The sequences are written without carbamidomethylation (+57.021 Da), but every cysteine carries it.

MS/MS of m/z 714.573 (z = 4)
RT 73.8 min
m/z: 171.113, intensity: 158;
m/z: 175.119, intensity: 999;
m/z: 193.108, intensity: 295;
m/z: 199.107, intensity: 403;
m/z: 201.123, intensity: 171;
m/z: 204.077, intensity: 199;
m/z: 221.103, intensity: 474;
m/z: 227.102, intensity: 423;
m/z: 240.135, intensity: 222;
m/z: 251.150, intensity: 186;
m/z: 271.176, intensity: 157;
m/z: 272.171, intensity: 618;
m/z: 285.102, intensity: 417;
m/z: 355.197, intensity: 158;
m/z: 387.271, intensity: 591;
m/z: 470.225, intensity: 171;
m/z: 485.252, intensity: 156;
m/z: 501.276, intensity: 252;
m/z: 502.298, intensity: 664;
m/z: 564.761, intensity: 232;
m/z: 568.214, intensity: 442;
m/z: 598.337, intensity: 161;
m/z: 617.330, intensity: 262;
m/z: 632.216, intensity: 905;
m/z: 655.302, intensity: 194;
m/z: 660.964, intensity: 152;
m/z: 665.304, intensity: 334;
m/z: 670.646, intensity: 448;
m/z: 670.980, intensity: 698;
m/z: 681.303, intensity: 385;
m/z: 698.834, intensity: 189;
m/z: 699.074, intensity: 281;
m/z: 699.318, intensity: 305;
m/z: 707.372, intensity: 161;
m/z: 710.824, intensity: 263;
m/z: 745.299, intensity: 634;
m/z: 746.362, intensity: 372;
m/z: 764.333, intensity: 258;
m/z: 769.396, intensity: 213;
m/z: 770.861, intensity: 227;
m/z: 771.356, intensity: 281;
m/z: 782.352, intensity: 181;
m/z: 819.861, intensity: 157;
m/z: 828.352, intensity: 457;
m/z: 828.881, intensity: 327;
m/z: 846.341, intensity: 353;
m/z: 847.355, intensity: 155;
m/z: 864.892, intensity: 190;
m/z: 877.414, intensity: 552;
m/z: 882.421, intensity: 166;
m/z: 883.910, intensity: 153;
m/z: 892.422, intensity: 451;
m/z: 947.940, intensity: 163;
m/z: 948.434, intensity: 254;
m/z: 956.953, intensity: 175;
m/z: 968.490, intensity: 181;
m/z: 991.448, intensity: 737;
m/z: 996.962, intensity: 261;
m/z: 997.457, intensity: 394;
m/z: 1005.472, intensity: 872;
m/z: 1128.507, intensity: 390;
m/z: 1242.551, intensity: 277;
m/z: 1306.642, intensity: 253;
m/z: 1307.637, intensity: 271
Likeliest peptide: HM[Oxidation]MTDLTPEKDGQINHNMEDDVIR
Certainty: 0.95
Other possibilities: none found
Formula: C116H187N35O43S3
Monoisotopic mass: 2854.2684 Da
Observed mass: 2854.263 Da
Stretches of unproven order: H1-M2, M3-D5, K10-D11, G12-I14, V22-I23
Peak assignments: {"175.119": "y1", "387.271": "y3", "502.298": "y4", "617.330": "y5", "746.362": "y6", "877.414": "y7", "991.448": "y8", "1128.507": "y9", "564.761": "y9 2+", "1242.551": "y10", "770.861": "y13 2+", "892.422": "y15 2+", "956.953": "y16 2+", "1005.472": "y17 2+", "670.646": "y17 3+", "285.102": "b2", "632.216": "b5", "745.299": "b6", "846.341": "b7", "271.176": "y2-NH3", "819.861": "y14-NH3 2+", "883.910": "y15-NH3 2+", "947.940": "y16-H2O 2+", "948.434": "y16-NH3 2+", "996.962": "y17-NH3 2+", "221.103": "b2-CH4SO", "568.214": "b5-CH4SO", "681.303": "b6-CH4SO", "782.352": "b7-CH4SO", "171.113": "internal TP-CO", "199.107": "internal TP", "227.102": "internal PE", "355.197": "internal PEK", "470.225": "internal PEKD", "655.302": "internal PEKDGQ", "670.980": "y17 3+ iso1", "771.356": "y13 2+ iso1", "997.457": "y17-NH3 2+ iso1"}

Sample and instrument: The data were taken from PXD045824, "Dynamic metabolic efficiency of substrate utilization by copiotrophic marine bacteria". Organisms in this study: Alteromonas macleodii and Ruegeria pomeroyi DSS-3. The protease used was trypsin. Which instrument? Orbitrap Fusion.